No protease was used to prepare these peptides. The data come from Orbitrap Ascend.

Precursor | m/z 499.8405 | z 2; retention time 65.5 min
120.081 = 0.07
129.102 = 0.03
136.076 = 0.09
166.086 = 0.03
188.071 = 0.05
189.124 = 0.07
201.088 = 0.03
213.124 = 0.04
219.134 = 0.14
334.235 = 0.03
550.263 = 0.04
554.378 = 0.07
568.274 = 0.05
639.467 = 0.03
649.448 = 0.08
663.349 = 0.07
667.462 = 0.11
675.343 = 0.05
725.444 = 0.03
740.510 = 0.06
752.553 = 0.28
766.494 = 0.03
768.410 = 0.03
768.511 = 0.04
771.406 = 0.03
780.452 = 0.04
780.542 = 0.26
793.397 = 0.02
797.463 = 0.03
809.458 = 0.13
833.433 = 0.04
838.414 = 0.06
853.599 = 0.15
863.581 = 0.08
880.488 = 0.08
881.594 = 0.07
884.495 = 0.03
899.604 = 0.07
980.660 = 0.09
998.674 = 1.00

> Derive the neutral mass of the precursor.
997.666 Da, obtained as 2 × (m/z − 1.00728).

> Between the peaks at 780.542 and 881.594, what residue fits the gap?
The two peaks differ by 101.052; this matches threonine (T), residue mass 101.048.

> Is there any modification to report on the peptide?
No modification to report.

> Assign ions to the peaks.
y2 +TV at 219.134 | b5 at 554.378 | b6 +I at 667.462 | b6²⁺ at 334.235 | b7 +I at 780.542 | b8 +T at 881.594 | b6-H2O at 649.448 | b8-H2O at 863.581 | a6 at 639.467 | a7 at 752.553 | a8 at 853.599 | precursor at 998.674

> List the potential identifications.
IRVGKIITV (very strong)

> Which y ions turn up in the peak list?
y2.

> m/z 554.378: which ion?
m/z 554.378 is b5: the first 5 residues (IRVGK), charge 1+.

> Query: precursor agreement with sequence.
The m/z should be 499.8397 in theory, so the error is +1.6 ppm.

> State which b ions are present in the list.
b5, b6, b7 and b8.